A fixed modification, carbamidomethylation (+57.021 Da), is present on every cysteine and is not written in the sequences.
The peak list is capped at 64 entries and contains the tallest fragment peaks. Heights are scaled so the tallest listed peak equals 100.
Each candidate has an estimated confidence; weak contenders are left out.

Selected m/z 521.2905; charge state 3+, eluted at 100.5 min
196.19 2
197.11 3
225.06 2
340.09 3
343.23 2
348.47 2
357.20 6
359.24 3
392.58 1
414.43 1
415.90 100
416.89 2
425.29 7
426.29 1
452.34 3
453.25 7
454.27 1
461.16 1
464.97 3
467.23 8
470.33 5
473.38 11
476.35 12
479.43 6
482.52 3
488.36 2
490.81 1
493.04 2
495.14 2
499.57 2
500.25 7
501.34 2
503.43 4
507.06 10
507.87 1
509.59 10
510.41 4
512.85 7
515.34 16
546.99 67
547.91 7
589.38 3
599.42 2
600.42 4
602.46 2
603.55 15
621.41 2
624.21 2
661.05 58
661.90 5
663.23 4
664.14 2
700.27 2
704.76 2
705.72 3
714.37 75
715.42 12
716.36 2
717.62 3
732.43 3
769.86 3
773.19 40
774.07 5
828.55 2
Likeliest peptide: QIDIFDIKRESVV
Assignment confidence: 0.99
Monoisotopic mass: 1560.8512 Da
Precursor mass error: -1.0 ppm
Bond coverage: 6 of 12
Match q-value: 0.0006
From protein: Immunity protein YqcF (yqcF, P45941)
Residues: 180-192
Organism: Bacillus subtilis
Residues whose order the peaks leave open: Q1-I2, I7-K8, R9-V13
Annotated peaks: 589.38 = y5; 415.90 = y7++; 473.38 = y8++; 546.99 = y9++; 603.55 = y10++; 661.05 = y11++; 357.20 = b3; 470.33 = b4; 732.43 = b6; 452.34 = b4-H2O; 453.25 = b4-NH3; 515.34 = prec-H2O+++; 454.27 = b4-NH3 isotope

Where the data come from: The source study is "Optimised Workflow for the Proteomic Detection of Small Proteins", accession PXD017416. Sample from Bacillus subtilis subsp. subtilis str. 168. The sample: strain: 168 trp+; material: cells; extract: Lys-C digest; method: LTQ Orbitrap Elite, CID. These are CID spectra. Fragment tolerance: 0.5 m/z.